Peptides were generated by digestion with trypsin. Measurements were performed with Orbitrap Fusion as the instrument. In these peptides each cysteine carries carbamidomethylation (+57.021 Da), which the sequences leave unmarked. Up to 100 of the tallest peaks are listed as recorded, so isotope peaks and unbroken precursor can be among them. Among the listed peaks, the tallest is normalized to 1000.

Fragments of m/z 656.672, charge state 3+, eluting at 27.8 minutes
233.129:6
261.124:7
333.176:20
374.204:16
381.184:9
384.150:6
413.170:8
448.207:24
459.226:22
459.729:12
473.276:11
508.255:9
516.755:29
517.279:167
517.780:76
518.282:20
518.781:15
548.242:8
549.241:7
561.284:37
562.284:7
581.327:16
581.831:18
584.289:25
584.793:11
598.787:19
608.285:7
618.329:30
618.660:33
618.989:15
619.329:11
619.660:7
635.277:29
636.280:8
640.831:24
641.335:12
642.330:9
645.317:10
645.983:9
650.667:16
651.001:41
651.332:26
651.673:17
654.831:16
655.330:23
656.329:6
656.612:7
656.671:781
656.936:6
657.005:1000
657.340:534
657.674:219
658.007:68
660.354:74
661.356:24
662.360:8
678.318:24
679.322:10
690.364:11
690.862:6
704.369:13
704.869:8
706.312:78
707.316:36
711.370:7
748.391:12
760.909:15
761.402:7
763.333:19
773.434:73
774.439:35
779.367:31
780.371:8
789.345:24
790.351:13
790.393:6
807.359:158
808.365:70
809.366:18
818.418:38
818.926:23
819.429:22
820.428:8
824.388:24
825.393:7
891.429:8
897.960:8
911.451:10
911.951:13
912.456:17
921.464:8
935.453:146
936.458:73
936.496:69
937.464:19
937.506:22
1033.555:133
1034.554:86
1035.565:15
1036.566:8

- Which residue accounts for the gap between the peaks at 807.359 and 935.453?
  Difference 128.094, in line with lysine (K) (residue mass 128.095).

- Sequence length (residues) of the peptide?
  The peptide is 17 residues long.

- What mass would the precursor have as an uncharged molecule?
  1966.994 Da, which is the difference m/z − 1.00728 multiplied by 3.

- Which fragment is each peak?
    657.005 precursor+++ iso1
  656.671 precursor+++
  657.340 precursor+++ iso2
  657.674 precursor+++ iso3
  517.279 y9++
  807.359 b7+
  935.453 b8+
  1033.555 y9+
  1034.554 y9+ iso1
  706.312 b6+
  517.780 y9++ iso1
  660.354 y6+
  936.458 b8+ iso1
  773.434 y7+
  808.365 b7+ iso1
  936.496 y8+
  651.001 precursor-NH3+++
  818.418 b14++
  561.284 y5+
  707.316 b6+ iso1
  774.439 y7+ iso1
  618.660 y16+++ iso1
  779.367 a7+
  618.329 y16+++
  516.755 b9++
  635.277 b5+
  651.332 precursor-NH3+++ iso1
  448.207 y4+
  789.345 b7-H2O+
  678.318 a6+
  661.356 y6+ iso1
  818.926 b14++ iso1
  655.330 b11++ iso1
  937.506 y8+ iso1
  819.429 b14++ iso2
  459.226 b8-H2O++
  333.176 y3+
  518.282 y9++ iso2
  937.464 b8+ iso2
  581.831 y10++ iso1
  809.366 b7+ iso2
  912.456 b16++ iso2
  654.831 b11++
  374.204 internal-PYI
  581.327 y10++
  650.667 precursor-H2O+++
  618.989 y16+++ iso2
  1035.565 y9+ iso2
  518.781 y9++ iso3
  760.909 b13++
  790.351 b7-H2O+ iso1
  911.951 b16++ iso1
  704.369 b12++
  459.729 b8-H2O++ iso1
  619.329 y16+++ iso3
  473.276 internal-PYIV
  911.451 b16++
  679.322 a6+ iso1
  780.371 a7+ iso1
  636.280 b5+ iso1
  704.869 b12++ iso1
  1036.566 y9+ iso3
  548.242 b4+
  662.360 y6+ iso2
  261.124 internal-PY
  562.284 y5+ iso1
  233.129 internal-PY-CO
  384.150 b3-NH3+

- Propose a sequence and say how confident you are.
  DREFSATKPYIVIDGEK, 99%